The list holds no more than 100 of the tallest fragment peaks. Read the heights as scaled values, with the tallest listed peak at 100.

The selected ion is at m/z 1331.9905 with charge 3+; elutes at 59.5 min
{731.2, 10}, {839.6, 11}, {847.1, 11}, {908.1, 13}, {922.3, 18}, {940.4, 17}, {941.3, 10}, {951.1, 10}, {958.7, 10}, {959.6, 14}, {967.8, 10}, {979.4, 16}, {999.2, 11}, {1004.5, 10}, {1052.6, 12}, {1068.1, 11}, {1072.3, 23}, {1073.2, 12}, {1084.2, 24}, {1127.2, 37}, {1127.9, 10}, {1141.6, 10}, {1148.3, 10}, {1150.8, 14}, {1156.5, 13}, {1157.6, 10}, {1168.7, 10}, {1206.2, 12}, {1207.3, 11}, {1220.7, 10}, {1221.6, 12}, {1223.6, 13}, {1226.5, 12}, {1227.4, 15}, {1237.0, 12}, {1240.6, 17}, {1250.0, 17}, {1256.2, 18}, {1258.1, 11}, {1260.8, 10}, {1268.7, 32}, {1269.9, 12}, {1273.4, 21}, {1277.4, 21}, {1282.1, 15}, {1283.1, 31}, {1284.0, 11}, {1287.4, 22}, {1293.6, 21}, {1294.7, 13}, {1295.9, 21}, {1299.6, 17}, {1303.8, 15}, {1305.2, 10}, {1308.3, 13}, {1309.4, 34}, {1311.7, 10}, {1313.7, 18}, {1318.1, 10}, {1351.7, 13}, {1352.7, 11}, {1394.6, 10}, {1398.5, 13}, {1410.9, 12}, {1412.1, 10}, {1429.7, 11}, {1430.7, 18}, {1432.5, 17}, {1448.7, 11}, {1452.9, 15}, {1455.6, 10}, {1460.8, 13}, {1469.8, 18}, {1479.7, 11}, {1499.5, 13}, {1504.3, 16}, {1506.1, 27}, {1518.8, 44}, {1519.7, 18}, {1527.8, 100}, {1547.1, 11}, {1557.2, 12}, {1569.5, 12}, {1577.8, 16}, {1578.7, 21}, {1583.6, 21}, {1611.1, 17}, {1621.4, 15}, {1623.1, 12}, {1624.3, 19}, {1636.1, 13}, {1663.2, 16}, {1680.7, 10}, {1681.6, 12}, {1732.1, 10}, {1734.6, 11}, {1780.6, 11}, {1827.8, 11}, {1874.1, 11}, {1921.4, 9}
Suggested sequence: LSLEGDHSTPPSAYGSVKPYTNFDAERDALNIETAVK at M+1
Chance of being right: 25%
Alternatives: LSLEGDHSTPPSAYGSVKPYTN[Deamidated]FDAERDALNIETAVK (prob. 10%)
Fragment matches under the best match:
940.4: b9
941.3: b9 isotope
958.7: y9
1084.2: y19(2+)
1127.2: y31(3+)
1148.3: y20(2+)
1221.6: b12
1309.4: b25-H2O(2+)
1318.1: b25(2+)
1429.7: y13
1455.6: b14
1460.8: b27(2+)
1577.8: y29(2+)
1621.4: y30(2+)

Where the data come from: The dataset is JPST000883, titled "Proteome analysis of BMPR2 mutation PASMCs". The sample originates from Mus musculus. Sample conditions: material: pulmonary artery smooth muscle cells; genotype: BMPR2 mutant, PERK conditional knockout; treatment: hypoxia. Enzyme: trypsin. The measurements were made on Orbitrap Fusion ETD. MS2 resolution: low (0.5 m/z tolerance).